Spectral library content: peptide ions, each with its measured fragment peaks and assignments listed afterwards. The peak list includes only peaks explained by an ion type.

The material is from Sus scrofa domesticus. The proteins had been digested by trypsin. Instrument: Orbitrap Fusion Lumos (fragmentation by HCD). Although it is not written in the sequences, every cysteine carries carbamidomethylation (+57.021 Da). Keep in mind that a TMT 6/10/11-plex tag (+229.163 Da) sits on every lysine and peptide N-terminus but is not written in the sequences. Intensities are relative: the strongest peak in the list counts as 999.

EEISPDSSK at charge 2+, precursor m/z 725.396
213.087 / 21 <internal PD>
230.170 / 715 <whole tag>
300.119 / 27 <internal SPD>
331.218 / 185 <a1+>
359.213 / 363 <b1+>
376.276 / 185 <y1+>
387.151 / 17 <internal SPDS>
460.261 / 289 <a2+>
463.308 / 154 <y2+>
488.256 / 999 <b2+>
532.330 / 30 <y3-H2O+>
550.340 / 873 <y3+>
573.345 / 199 <a3+>
601.340 / 391 <b3+>
647.357 / 28 <y4-H2O+>
648.340 / 43 <y4-NH3+>
660.377 / 111 <a4+>
665.367 / 263 <y4+>
670.361 / 78 <b4-H2O+>
688.372 / 388 <b4+>
716.390 / 29 <p-H2O++>
744.409 / 53 <y5-H2O+>
762.420 / 475 <y5+>
785.425 / 18 <b5+>
831.442 / 35 <y6-H2O+>
849.452 / 204 <y6+>
900.451 / 302 <b6+>
962.535 / 71 <y7+>
987.483 / 45 <b7+>
1073.567 / 25 <y8-H2O+>
1091.578 / 49 <y8+>
Match confidence: almost certain

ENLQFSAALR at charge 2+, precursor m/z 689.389
120.081 / 131 <imm F>
158.092 / 112 <y1-NH3+>
175.119 / 607 <y1+>
230.170 / 999 <whole tag>
271.176 / 70 <y2-NH3+>
288.203 / 58 <y2+>
331.218 / 188 <a1+>
359.213 / 339 <b1+>
445.261 / 58 <a2+>
473.256 / 262 <b2+>
517.309 / 57 <y5+>
558.345 / 150 <a3+>
586.340 / 205 <b3+>
664.377 / 59 <y6+>
686.403 / 74 <a4+>
714.398 / 377 <b4+>
792.434 / 64 <y7+>
861.467 / 116 <b5+>
905.518 / 65 <y8+>
930.485 / 62 <b6-H2O+>
948.498 / 153 <b6+>
1090.572 / 89 <b8+>
Match confidence: almost certain

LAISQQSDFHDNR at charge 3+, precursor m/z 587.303
110.071 / 174 <imm H>
120.081 / 68 <imm F>
175.119 / 152 <y1+>
216.098 / 68 <internal SQ>
230.170 / 888 <whole tag>
253.093 / 95 <internal HD>
271.127 / 78 <y4++>
272.135 / 102 <y2-NH3+>
285.134 / 67 <internal FH>
289.161 / 481 <y2+>
315.259 / 135 <a1+>
343.254 / 334 <b1+>
386.296 / 142 <a2+>
404.188 / 100 <y3+>
414.291 / 999 <b2+>
499.380 / 94 <a3+>
527.375 / 463 <b3+>
541.247 / 113 <y4+>
596.397 / 146 <b4-H2O+>
614.407 / 240 <b4+>
671.291 / 55 <y5-NH3+>
688.315 / 177 <y5+>
742.466 / 108 <b5+>
803.342 / 73 <y6+>
890.373 / 112 <y7+>
Match confidence: almost certain

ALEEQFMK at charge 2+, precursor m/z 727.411
120.081 / 39 <imm F>
230.170 / 999 <whole tag>
273.212 / 182 <a1+>
301.207 / 286 <b1+>
376.276 / 304 <y1+>
386.296 / 69 <a2+>
414.291 / 152 <b2+>
507.316 / 95 <y2+>
515.339 / 92 <a3+>
543.334 / 250 <b3+>
644.381 / 83 <a4+>
654.384 / 89 <y3+>
672.376 / 189 <b4+>
772.439 / 79 <a5+>
782.441 / 50 <y4+>
800.434 / 169 <b5+>
911.484 / 54 <y5+>
919.506 / 59 <a6+>
947.501 / 79 <b6+>
1040.527 / 32 <y6+>
Match confidence: almost certain